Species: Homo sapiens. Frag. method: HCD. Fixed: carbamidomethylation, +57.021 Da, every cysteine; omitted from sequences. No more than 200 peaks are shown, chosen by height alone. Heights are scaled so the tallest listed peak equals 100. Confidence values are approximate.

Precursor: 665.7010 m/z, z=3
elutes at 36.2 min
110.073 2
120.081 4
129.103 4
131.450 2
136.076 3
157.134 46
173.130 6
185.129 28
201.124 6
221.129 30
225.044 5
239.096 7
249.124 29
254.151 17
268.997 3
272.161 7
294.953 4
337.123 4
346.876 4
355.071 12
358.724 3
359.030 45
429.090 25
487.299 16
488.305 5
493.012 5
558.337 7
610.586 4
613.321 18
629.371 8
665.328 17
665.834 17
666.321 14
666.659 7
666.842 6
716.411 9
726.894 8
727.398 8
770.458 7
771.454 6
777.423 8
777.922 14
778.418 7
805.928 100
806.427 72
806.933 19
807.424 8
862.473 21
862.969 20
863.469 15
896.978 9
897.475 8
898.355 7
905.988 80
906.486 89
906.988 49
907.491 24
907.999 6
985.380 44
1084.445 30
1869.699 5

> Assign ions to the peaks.
487.299  y5
558.337  y6 +A
629.371  y7 +A
716.411  y8 +S
613.321  y13++
726.894  y15++ +AR
777.423  y16++ +T
805.928  y17++ +G
862.473  y18++ +L
905.988  y19++ +S
185.129  b2 +AI
272.161  b3 +S
770.458  b8
896.978  y19-H2O++
254.151  b3-H2O
157.134  a2
173.130  internal IS-CO
201.124  internal IS
488.305  y5 M+1
727.398  y15++ M+1
777.922  y16++ M+1
778.418  y16++ M+2
806.427  y17++ M+1
806.933  y17++ M+2
862.969  y18++ M+1
863.469  y18++ M+2
897.475  y19-H2O++ M+1
906.486  y19++ M+1
906.988  y19++ M+2
907.491  y19++ M+3

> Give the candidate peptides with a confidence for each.
AISLGTARPPPSMSAAGLAAR
Confidence in the match: near certain
Other possibilities: n/a